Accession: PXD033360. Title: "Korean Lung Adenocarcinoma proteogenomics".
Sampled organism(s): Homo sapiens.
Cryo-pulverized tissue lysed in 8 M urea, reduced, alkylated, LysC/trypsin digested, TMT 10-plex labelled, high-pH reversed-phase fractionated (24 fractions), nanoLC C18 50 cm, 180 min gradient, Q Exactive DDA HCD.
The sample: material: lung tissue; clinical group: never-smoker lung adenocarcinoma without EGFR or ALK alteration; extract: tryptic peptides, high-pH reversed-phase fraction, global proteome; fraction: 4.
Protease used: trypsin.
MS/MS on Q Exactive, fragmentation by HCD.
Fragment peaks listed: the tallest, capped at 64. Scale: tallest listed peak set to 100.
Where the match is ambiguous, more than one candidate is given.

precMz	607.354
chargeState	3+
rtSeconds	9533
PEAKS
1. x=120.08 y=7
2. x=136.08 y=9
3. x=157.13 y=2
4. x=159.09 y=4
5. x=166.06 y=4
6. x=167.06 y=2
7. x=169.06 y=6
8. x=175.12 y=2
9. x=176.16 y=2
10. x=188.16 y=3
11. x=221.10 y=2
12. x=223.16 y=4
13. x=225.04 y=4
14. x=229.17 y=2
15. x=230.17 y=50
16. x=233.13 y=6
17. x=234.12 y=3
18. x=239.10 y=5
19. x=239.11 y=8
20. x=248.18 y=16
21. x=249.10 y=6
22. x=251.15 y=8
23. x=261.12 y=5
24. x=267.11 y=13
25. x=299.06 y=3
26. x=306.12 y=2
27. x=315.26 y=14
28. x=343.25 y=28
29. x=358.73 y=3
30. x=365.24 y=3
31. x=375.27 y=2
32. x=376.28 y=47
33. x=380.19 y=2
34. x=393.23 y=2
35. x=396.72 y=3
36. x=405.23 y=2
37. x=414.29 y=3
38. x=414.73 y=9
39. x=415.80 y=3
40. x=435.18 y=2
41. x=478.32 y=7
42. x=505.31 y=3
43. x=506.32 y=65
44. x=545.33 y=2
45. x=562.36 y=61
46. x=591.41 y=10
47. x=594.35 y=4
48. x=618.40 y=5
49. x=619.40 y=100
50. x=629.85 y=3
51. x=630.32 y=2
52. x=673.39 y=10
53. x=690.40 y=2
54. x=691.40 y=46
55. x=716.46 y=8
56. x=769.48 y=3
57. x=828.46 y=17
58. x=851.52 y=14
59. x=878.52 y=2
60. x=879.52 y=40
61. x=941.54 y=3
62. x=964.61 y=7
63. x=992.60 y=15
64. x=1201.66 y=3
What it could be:
- [TMT6plex]-IYLPYLHEWK[TMT6plex], probability 99%
Chemical formula: C85[13C]8H136N16[15N]2O19
Calculated mass: 1819.0438 Da
Explained intensity: 85%
Backbone bonds with an ion: 9 of 9
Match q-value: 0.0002
Explained peaks:
| m/z | ion |
|---|---|
| 136.08 | immonium Y |
| 159.09 | immonium W |
| 223.16 | internal LH-28 |
| 230.17 | whole tag |
| 233.13 | internal PY-28 |
| 239.11 | internal HE-28 |
| 249.10 | internal HE-18 |
| 251.15 | internal LH |
| 261.12 | internal PY |
| 267.11 | internal HE |
| 315.26 | a1 |
| 343.25 | b1 |
| 376.28 | y1 |
| 380.19 | internal LHE |
| 414.73 | y4(2+) |
| 478.32 | a2 |
| 506.32 | b2 |
| 545.33 | y2-17 |
| 562.36 | y2 |
| 591.41 | a3 |
| 619.40 | b3 |
| 629.85 | b8(2+) |
| 673.39 | y3-18 |
| 691.40 | y3 |
| 716.46 | b4 |
| 828.46 | y4 |
| 851.52 | a5 |
| 879.52 | b5 |
| 941.54 | y5 |
| 964.61 | a6 |
| 992.60 | b6 |
| 1201.66 | y7 |